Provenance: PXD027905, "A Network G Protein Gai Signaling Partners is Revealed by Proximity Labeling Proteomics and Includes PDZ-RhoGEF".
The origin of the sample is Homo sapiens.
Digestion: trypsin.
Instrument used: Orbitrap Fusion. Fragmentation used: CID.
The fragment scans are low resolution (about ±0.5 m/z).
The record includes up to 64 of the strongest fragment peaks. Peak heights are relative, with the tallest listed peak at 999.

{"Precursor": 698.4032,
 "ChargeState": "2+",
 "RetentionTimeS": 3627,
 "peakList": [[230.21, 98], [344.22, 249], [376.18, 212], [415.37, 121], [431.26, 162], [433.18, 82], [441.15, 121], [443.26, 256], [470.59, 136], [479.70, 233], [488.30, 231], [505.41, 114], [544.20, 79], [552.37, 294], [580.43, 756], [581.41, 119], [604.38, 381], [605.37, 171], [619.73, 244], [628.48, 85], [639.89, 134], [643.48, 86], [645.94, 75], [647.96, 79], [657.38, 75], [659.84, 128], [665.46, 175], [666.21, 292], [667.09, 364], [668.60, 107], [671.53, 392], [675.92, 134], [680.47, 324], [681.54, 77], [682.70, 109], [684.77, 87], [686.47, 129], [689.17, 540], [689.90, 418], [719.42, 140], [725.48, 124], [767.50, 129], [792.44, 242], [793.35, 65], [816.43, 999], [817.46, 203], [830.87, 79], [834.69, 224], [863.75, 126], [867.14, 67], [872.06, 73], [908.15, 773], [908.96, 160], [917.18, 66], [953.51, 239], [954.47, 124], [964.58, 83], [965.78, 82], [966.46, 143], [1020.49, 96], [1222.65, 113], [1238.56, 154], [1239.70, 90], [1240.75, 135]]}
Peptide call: (tmt)-NVHPDVEK(tmt)
ID confidence: 99%
Mods: a TMT 6/10/11-plex tag on the N-terminus and a TMT 6/10/11-plex tag on K8
Calculated monoisotopic mass: 1394.7924 Da
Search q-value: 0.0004
Source protein: Utrophin (UTRN, P46939)
Location: 977-984
Measured neutral mass: 1394.792 Da
Peak annotations: 344.22 -> b1 | 376.18 -> y1 | 415.37 -> a2 | 443.26 -> b2 | 488.30 -> y2-NH3 | 505.41 -> y2 | 552.37 -> a3 | 580.43 -> b3 | 581.41 -> b3 isotope | 604.38 -> y3 | 605.37 -> y3 isotope | 689.17 -> prec-H2O^2+ | 719.42 -> y4 | 792.44 -> b5 | 793.35 -> b5 isotope | 816.43 -> y5 | 817.46 -> y5 isotope | 953.51 -> y6 | 954.47 -> y6 isotope | 1020.49 -> b7